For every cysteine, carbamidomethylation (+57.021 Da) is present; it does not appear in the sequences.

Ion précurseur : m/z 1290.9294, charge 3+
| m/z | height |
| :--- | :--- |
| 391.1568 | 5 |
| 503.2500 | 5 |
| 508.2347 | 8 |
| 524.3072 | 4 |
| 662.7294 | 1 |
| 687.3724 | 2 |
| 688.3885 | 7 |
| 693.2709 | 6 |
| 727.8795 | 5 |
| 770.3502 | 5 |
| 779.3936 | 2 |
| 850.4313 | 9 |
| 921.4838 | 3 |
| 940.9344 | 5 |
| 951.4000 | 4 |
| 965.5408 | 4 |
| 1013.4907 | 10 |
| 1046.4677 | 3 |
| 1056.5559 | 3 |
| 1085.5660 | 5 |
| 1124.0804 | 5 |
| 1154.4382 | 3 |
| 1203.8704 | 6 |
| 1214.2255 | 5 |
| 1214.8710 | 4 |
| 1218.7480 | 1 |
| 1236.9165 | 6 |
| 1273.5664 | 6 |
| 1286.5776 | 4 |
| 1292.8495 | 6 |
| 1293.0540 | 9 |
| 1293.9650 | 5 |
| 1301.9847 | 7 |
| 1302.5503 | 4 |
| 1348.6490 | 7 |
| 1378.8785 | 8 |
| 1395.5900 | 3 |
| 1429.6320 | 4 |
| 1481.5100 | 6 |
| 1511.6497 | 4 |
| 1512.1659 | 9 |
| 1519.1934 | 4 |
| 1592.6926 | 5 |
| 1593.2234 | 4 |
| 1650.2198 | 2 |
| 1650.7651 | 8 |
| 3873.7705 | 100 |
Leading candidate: YAPELLYYAEQYNEILTQCCAEADKESCLTPK
Estimated probability: 0.60
Also possible: another sequence or form [0.40]
Explained peaks: 687.3724: b6+, 850.4313: b7+, 1013.4907: b8+, 1348.6490: y12+, 1429.6320: y24++, 1519.1934: b25++, 1592.6926: y26++

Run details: Taxon: Mus musculus. Proteins were subjected to digestion with trypsin. MS/MS acquired on timsTOF Pro. Fragments with a clear isotope pattern were recalculated as singly charged ions.